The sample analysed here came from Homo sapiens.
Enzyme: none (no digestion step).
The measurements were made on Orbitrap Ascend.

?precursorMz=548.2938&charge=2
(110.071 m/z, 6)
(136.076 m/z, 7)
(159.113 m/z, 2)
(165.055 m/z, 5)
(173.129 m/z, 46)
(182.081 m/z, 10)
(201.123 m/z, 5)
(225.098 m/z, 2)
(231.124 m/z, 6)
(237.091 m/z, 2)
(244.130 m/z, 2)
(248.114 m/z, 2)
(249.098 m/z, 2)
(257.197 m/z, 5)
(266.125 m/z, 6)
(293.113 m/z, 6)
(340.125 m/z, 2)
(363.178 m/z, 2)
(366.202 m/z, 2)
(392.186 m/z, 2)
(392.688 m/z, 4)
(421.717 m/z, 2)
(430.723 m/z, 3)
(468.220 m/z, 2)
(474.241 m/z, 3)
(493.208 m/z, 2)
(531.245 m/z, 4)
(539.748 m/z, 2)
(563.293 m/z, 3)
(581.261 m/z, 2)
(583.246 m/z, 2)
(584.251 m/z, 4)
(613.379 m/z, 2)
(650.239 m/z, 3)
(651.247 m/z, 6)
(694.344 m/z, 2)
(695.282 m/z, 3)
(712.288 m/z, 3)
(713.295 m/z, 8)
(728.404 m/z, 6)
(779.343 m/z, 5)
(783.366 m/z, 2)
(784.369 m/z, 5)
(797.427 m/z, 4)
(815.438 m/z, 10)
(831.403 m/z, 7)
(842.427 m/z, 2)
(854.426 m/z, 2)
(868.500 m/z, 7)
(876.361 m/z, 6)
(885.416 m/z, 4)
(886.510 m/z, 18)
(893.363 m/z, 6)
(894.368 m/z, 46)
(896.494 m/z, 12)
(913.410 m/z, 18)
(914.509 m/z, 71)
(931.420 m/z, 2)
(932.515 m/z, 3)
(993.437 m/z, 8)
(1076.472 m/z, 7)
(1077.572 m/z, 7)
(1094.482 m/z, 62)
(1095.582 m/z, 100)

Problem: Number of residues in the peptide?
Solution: Its length is 9 residues.

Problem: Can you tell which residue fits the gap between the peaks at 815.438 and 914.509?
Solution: Here the gap is 99.071, a match for valine (V) with its residue mass of 99.068.

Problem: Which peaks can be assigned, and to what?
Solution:
- 182.081: y1
- 613.379: b5
- 728.404: b6
- 815.438: b7
- 914.509: b8
- 797.427: b7-H2O
- 896.494: b8-H2O
- 886.510: a8
- 1095.582: prec
- 136.076: imm Y

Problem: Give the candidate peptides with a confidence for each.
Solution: RKKEADSVY
Confidence in the match: 99%

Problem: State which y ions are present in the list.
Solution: y1.

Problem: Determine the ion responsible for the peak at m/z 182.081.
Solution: m/z 182.081 is identified as y1, representing the last residue (Y), charge 1+.

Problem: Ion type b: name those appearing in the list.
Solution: b5, b6, b7 and b8.